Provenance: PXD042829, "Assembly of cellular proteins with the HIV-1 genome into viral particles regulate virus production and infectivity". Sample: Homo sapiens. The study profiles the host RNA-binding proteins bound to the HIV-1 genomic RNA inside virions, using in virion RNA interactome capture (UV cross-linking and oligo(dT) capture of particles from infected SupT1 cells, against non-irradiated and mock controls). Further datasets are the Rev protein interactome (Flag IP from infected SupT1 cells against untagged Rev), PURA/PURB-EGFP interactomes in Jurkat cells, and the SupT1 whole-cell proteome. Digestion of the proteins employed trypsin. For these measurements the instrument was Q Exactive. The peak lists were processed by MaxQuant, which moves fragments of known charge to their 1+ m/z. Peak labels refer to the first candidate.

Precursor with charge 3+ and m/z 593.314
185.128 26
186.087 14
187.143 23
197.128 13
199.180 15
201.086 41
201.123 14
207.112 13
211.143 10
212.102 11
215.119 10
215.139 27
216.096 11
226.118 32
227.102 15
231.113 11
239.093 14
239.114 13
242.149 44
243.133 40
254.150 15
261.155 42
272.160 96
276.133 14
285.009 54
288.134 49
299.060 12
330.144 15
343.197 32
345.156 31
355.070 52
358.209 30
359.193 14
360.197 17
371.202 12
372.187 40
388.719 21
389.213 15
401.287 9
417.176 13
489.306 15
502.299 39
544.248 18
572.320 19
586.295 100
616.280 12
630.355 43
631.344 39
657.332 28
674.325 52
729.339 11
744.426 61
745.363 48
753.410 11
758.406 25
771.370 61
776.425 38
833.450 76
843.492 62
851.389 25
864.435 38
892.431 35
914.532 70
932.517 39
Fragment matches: 489.306 (y4); 776.425 (y6 +PW[+3.9949]); 388.719 (y6 2+); 833.450 (y7 +G); 932.517 (y8 +V); 276.133 (b2 +QF); 358.209 (y3-H2O); 359.193 (y3-NH3); 758.406 (y6-H2O); 330.144 (b3-NH3); 417.176 (b4-NH3); 544.248 (b5-H2O); 616.280 (b6-NH3); 729.339 (b7-H2O)
ID: QFASQANVVGPW[+3.9949]IQTK [0.40]
Neutral mass: 1776.920 Da